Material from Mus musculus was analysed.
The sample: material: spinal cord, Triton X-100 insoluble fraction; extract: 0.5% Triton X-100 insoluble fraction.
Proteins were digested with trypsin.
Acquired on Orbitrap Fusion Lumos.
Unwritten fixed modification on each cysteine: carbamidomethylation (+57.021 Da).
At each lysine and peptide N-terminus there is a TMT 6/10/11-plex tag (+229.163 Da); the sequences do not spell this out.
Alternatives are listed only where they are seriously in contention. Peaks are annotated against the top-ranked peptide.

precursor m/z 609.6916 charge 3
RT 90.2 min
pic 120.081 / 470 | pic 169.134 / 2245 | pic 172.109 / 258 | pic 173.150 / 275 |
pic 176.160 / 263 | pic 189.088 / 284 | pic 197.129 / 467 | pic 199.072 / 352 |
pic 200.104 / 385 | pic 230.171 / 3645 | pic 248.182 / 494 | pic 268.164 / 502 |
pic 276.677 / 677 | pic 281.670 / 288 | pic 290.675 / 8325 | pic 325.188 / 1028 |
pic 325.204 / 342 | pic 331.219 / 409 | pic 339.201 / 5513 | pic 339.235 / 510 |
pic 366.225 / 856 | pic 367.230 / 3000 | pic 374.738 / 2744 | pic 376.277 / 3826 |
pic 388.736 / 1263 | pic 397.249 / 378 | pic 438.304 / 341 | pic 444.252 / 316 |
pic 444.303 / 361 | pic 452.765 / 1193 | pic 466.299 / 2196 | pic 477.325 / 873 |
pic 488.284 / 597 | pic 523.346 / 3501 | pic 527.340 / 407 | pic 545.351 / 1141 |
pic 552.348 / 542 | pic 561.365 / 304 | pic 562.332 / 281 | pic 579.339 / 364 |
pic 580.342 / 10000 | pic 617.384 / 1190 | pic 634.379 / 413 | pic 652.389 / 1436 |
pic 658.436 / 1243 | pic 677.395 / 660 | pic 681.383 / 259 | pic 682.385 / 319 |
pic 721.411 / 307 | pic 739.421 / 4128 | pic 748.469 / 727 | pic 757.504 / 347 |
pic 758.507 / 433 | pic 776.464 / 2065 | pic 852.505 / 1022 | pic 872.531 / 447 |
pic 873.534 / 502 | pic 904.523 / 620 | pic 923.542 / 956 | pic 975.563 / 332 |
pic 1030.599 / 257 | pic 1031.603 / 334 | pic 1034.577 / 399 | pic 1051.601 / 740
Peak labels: 580.342 b3+; 290.675 b3++; 339.201 b4++; 739.421 y4+; 376.277 y1+; 230.171 cleaved tag; 523.346 y2+; 367.230 b1+; 169.134 int PV-CO; 466.299 b2+; 776.464 b5+; 652.389 y3+; 388.736 b5++; 452.765 b6++; 325.188 int PVQ; 852.505 y5+; 923.542 y6+; 1051.601 y7+; 748.469 a5+; 677.395 b4+; 904.523 b6+; 488.284 b7++; 552.348 a3+; 339.235 a1+; 120.081 immonium F; 197.129 int PV; 634.379 y3-H2O+; 1034.577 y7-NH3+; 200.104 int QA; 579.339 b9-H2O++; 438.304 a2+; 975.563 b7+; 444.252 b6-NH3++; 721.411 y4-H2O+; 281.670 b3-H2O++; 562.332 b3-H2O+; 681.383 y10++; 172.109 int QA-CO
Sequence: HVNPVQALSEFK (high)
Chemical formula: C78[13C]8H137N19[15N]2O22
Theoretical neutral mass: 1826.0456 Da
Share of listed intensity explained: 80%
Bond coverage: 11 of 11
Neutral mass: 1826.053 Da
Probable co-eluting peptide: TLTIVDTGIGM(ox)TK/3 at m/z 608.69, with 444.303 b2+; 477.325 y2+; 545.351 b3+; 658.436 b4+; 757.504 b5+; 872.531 b6+; 1030.599 b8+